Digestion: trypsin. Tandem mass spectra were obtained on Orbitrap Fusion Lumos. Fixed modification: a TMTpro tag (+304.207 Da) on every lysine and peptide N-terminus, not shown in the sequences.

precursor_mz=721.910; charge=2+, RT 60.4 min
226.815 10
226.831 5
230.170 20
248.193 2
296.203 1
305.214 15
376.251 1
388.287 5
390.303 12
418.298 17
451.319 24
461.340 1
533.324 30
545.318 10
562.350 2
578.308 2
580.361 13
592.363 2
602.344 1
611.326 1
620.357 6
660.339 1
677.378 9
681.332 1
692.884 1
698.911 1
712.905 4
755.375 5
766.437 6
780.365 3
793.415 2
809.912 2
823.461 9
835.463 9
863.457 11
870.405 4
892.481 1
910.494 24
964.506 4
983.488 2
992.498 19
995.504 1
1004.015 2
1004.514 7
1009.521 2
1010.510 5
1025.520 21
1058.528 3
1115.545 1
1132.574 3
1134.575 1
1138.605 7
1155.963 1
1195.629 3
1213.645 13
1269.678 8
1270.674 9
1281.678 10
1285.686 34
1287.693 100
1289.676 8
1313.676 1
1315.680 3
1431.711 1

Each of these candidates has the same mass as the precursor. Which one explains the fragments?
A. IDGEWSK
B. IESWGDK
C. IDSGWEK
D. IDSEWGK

IDSGWEK (C).

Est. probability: 0.99
Assignments:
- tag ion, 305.214
- a1, 390.303
- b1, 418.298
- y1, 451.319
- b2, 533.324
- y2-H2O, 562.350
- y2, 580.361
- a3, 592.363
- b3-H2O, 602.344
- b3, 620.357
- b4, 677.378
- precursor-H2O++, 712.905
- y3, 766.437
- y4, 823.461
- a5, 835.463
- b5, 863.457
- y5-H2O, 892.481
- y5, 910.494
- a6, 964.506
- b6, 992.498
- y6, 1025.520